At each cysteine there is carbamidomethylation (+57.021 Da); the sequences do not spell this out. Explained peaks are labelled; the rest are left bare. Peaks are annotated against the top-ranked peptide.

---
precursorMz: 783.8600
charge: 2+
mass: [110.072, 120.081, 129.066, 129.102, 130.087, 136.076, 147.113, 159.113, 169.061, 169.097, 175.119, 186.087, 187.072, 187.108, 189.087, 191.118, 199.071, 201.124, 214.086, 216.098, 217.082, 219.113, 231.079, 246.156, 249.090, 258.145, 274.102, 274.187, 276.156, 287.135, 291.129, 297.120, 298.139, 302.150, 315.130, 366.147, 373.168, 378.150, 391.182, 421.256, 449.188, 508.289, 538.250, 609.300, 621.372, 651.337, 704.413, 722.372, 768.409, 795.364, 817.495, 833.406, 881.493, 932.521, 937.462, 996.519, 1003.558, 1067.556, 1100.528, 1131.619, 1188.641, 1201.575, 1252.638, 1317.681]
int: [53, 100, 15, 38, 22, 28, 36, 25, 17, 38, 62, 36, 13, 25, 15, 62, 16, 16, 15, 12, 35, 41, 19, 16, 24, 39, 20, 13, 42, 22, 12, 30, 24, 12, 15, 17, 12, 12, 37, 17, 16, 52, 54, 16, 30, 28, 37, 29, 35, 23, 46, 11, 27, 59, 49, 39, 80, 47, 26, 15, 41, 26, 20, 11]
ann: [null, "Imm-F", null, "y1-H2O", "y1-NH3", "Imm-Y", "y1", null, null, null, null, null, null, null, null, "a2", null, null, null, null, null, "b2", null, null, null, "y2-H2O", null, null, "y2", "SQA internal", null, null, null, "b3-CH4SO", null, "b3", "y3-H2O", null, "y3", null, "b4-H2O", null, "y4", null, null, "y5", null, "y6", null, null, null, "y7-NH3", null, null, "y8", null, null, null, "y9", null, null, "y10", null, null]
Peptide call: AFM[Oxidation]TYSQALFDEK
Chance of being right: 0.99
Mods: oxidation on M3
Elemental formula: C71H103N15O23S
Monoisotopic mass: 1565.7072 Da
Backbone bonds with an ion: 10 of 12
From protein: Hydroxymethylglutaryl-CoA synthase (LOC118266306, A0A9R0D023)
Residues: 304-316
Organism: Spodoptera frugiperda
Observed mass: 1565.705 Da

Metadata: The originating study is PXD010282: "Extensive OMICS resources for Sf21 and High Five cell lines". The study's record names Spodoptera frugiperda and Trichoplusia ni. Conditions of this sample: strain: Sf21; material: cells; extract: tryptic peptides, high pH reversed-phase prefractionated; method: MaxQuant Andromeda peak list, HCD FTMS. Enzyme used for proteolysis: trypsin. Fragments with a clear isotope pattern were recalculated as singly charged ions.